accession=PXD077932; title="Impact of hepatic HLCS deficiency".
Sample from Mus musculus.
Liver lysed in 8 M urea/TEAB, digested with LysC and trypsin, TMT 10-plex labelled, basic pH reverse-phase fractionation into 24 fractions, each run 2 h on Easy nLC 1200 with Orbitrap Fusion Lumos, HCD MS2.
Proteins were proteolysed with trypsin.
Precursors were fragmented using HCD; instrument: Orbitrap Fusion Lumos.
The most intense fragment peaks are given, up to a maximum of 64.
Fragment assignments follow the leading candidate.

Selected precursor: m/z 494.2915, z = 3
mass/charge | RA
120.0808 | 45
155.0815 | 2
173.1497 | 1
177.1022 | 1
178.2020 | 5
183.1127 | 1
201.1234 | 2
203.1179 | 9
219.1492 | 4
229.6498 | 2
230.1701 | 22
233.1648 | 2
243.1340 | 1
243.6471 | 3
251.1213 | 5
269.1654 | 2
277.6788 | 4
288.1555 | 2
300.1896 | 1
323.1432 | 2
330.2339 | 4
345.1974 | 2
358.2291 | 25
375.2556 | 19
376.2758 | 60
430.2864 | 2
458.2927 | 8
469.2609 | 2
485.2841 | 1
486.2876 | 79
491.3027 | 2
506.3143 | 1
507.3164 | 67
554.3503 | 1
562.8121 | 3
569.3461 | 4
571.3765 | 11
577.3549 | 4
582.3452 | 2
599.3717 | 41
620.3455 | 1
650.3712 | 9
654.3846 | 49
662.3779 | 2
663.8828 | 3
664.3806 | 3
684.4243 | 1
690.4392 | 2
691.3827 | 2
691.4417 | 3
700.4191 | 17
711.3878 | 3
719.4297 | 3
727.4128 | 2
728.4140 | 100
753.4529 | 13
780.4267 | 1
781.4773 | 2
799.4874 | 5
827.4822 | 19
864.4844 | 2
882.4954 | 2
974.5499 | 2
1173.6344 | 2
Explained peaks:
b4	728.4140
b2	486.2876
y2	507.3164
y1	376.2758
y3	654.3846
imm. F	120.0808
b3	599.3717
b1	358.2291
intact tag	230.1701
b5	827.4822
a4	700.4191
y4	753.4529
a3	571.3765
a2	458.2927
a5	799.4874
a1	330.2339
b4-NH3	711.3878
y5	882.4954
b3-NH3	582.3452
b6	974.5499
b2-NH3	469.2609
y5-H2O	864.4844
internal LE	243.1340
Likeliest peptide: [TMT6plex]-QQLEVFMK[TMT6plex]
Est. probability: 0.99
Modifications: a TMT 6/10/11-plex tag on the N-terminus and a TMT 6/10/11-plex tag on K8 | Calculated monoisotopic mass: 1479.8525 Da | Precursor mass error: +0.1 ppm | Matched intensity: 82% | Backbone bonds with an ion: 7 of 7 | Precursor neutral mass: 1479.853 Da